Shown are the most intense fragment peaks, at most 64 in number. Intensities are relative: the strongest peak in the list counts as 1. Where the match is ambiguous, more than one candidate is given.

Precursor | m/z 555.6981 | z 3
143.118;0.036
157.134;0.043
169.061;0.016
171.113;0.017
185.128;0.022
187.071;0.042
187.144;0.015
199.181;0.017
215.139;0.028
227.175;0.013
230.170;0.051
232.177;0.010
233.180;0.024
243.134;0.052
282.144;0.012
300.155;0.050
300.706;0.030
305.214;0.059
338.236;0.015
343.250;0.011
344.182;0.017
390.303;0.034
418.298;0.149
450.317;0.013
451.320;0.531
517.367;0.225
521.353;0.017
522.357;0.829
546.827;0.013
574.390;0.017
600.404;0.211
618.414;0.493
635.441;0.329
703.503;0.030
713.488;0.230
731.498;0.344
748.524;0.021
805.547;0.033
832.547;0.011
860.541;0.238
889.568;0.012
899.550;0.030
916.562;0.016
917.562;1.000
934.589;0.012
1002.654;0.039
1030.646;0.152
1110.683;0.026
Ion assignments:
b6 917.562
y2 522.357
y1 451.320
b3 618.414
b4 731.498
y3 635.441
b5 860.541
b4-18 713.488
b2 517.367
b3-18 600.404
b7 1030.646
b1 418.298
intact tag 305.214
internal-LE 243.134
internal-LEG 300.155
internal-LA-28 157.134
internal-EG 187.071
a7 1002.654
internal-GL-28 143.118
a1 390.303
y5 805.547
a4 703.503
b6-18 899.550
internal-TL 215.139
internal-LA 185.128
y4 748.524
internal-LL-28 199.181
internal-TLE 344.182
internal-GL 171.113
internal-EG-18 169.061
internal-TL-28 187.144
internal-LL 227.175
a6 889.568
y6 934.589
internal-LEG-18 282.144
a5 832.547
Candidate sequences:
- (tmtpro)-LVTLEGLLAK(tmtpro) - 99%
Mods: a TMTpro tag on the N-terminus and a TMTpro tag on K10
Formula: C65[13C]14H139N13[15N]4O20
Monoisotopic mass: 1664.0733 Da
Mass error: -0.5 ppm
Share of listed intensity explained: 96%
Bonds covered: 9 of 9
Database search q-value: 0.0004
Precursor neutral mass: 1664.072 Da
Order taken from the database: none

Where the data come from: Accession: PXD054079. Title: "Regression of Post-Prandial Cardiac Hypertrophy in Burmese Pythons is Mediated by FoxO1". The sample was sourced from Python bivittatus. Experimental condition: material: heart ventricle tissue; mixed: pooled feeding timepoints (TMT multiplex). Proteins were proteolysed with trypsin. The data come from Q Exactive HF-X. The peak lists were processed by MaxQuant, which moves fragments of known charge to their 1+ m/z.